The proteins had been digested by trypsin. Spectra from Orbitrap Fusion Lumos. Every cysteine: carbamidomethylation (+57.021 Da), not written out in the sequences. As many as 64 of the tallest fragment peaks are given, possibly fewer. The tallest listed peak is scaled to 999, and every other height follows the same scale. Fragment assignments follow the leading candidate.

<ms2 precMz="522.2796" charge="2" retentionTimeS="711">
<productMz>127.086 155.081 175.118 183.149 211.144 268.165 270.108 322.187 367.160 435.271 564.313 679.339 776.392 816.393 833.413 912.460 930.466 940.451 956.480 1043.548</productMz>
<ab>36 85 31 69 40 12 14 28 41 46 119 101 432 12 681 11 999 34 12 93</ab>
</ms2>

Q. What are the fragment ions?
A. 127.086 is internal-PG-CO, 155.081 is internal-PG, 175.118 is y1, 183.149 is a2, 211.144 is b2, 268.165 is b3, 270.108 is internal-GPD, 322.187 is y2, 367.160 is internal-PGPD, 435.271 is y3, 564.313 is y4, 679.339 is y5, 776.392 is y6, 816.393 is y7-NH3, 833.413 is y7, 912.460 is y8-H2O, 930.466 is y8, 1043.548 is prec

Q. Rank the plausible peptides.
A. LPGPDELFR 0.99

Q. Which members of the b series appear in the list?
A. b2 and b3.